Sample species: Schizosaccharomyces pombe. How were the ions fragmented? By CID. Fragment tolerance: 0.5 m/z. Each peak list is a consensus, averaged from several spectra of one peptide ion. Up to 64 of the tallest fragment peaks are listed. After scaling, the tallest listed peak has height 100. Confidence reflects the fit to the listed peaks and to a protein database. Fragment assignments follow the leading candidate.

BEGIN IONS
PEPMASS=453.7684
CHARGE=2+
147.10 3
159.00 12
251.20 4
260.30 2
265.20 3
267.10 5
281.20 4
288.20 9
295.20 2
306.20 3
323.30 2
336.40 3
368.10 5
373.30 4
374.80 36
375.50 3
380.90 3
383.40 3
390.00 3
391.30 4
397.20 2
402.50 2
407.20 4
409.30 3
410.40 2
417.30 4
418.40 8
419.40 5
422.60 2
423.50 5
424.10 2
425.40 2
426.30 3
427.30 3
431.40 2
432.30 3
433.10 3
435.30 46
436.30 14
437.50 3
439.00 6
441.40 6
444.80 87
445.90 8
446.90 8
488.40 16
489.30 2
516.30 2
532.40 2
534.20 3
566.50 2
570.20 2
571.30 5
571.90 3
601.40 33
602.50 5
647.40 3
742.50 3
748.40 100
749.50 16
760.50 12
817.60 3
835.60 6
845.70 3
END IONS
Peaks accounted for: 147.10 = y1 +K | 260.30 = y2 +I | 373.30 = y3 +L | 488.40 = y4 +D | 601.40 = y5 +L | 748.40 = y6 +F | 374.80 = y6^2 | 835.60 = y7 +S | 159.00 = b2 +AS | 306.20 = b3 +F | 534.20 = b5 +LD | 647.40 = b6 +L | 760.50 = b7 +I | 817.60 = y7-H2O | 288.20 = b3-H2O | 516.30 = b5-H2O | 742.50 = b7-H2O | 444.80 = parent-H2O^2 | 489.30 = y4+i | 602.50 = y5+i | 749.50 = y6+i
Best match: ASFLDLIK
Assignment confidence: 0.99
Monoisotopic mass: 905.5222 Da
Intensity explained: 64%
Cleavages seen: 7 of 7
From protein: Ribosomal RNA-processing protein 15 (rrp15, Q9UTD7)
Organism: Schizosaccharomyces pombe
Residues the ladder does not order: none